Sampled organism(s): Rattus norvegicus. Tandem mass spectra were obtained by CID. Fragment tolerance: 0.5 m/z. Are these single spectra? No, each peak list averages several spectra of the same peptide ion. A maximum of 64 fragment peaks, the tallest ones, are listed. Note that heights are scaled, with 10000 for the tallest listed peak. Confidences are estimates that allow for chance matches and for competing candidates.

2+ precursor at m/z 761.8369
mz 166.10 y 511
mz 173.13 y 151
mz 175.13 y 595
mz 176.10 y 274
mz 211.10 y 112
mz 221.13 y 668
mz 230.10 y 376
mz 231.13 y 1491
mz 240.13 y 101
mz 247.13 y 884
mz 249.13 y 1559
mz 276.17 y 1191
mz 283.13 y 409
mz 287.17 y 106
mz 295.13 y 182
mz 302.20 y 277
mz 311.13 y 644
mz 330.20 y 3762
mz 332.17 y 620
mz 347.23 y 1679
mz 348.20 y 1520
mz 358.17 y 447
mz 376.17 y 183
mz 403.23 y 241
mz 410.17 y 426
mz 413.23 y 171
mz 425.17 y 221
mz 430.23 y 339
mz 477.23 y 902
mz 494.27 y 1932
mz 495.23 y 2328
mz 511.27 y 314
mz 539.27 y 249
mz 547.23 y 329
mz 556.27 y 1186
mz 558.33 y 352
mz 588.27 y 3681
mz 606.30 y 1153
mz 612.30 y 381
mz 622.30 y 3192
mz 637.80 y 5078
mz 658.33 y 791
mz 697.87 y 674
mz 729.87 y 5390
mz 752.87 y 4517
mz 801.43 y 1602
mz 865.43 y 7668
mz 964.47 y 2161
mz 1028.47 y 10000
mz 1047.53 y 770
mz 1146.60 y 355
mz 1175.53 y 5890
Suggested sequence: FTVM[Oxidation]YNEQM[Oxidation]ATR (prob. 0.99)
Elemental formula: C64H99N17O22S2
Explained intensity: 73%
Bonds covered: 9 of 11
Stretches of unproven order: F1-T2, N6-E7
Peak identities:
* 1028.47 = y8+
* 865.43 = y7+
* 1175.53 = y9+
* 637.80 = y10++
* 752.87 = p-H2O++
* 330.20 = b3-H2O+
* 588.27 = y9++
* 622.30 = y5+
* 495.23 = b4+
* 494.27 = y4+
* 347.23 = y3+
* 249.13 = b2+
* 348.20 = b3+
* 231.13 = b2-H2O+
* 276.17 = y2+
* 477.23 = b4-H2O+ or y4-NH3+
* 658.33 = b5+
* 221.13 = a2+
* 175.13 = y1+